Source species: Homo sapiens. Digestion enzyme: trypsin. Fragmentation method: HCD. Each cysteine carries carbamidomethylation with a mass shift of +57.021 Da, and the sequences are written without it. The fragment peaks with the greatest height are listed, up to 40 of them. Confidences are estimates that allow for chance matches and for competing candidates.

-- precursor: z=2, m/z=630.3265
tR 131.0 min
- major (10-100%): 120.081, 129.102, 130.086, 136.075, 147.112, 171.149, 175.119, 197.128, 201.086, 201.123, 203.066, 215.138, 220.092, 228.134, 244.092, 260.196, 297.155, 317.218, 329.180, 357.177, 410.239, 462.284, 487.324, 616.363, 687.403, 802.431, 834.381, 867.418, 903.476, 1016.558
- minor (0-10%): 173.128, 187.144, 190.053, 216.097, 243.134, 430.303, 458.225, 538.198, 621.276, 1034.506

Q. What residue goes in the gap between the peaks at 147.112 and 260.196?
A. Measured gap 113.084 versus residue mass 113.084: a match to leucine or isoleucine (L/I).

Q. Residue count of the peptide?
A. Its length is 12 residues.

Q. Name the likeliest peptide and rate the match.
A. {"(carb)-AEITDAEGLGLK": "high, 99%"}

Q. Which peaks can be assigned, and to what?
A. {"y1-H2O": 129.102, "y1-NH3": 130.086, "y1": 147.112, "IT-CO internal": 187.144, "IT-H2O internal": 197.128, "AE internal": 201.086, "IT internal": 215.138, "a2": 216.097, "GLG internal": 228.134, "EI internal": 243.134, "b2": 244.092, "y2": 260.196, "y3": 317.218, "a3": 329.180, "b3": 357.177, "y4": 430.303, "b4": 458.225, "y5": 487.324, "y6": 616.363, "y7": 687.403, "y8": 802.431, "y9": 903.476, "y10": 1016.558}